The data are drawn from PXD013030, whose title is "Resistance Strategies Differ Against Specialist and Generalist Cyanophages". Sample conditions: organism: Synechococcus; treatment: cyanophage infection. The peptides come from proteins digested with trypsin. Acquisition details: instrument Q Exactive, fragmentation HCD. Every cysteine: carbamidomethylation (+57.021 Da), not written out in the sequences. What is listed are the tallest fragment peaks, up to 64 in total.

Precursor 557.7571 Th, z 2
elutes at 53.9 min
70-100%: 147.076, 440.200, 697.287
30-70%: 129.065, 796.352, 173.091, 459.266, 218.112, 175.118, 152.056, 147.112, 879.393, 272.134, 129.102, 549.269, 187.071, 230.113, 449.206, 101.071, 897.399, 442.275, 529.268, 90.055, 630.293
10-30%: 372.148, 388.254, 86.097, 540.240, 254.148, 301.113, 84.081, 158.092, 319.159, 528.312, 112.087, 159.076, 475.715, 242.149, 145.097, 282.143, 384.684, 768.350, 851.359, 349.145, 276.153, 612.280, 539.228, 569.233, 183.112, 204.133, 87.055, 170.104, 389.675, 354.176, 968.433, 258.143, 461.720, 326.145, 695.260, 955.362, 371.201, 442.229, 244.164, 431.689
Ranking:
- TSHGGEQVTAGA, probability 99%
Modified residues: none
Elemental formula: C44H71N15O19
Error: -4.9 ppm
Bonds covered: 7 of 11
Observed mass: 1113.500 Da
Order not shown by the fragments: T1-H3, G4-E6
Peak labels: y1 at 90.055 | imm(Q) at 101.071 | y2-H2O at 129.065 | y2 at 147.076 | y3 at 218.112 | int(TAG) at 230.113 | y4 at 319.159 | b3 at 326.145 | b7²⁺ at 349.145 | int(GGEQ) at 372.148 | b8-H2O²⁺ at 389.675 | b9-H2O²⁺ at 440.200 | b9²⁺ at 449.206 | b10-H2O²⁺ at 475.715 | b6 at 569.233 | b7 at 697.287 | b8 at 796.352 | b9-H2O at 879.393 | b9 at 897.399 | b10 at 968.433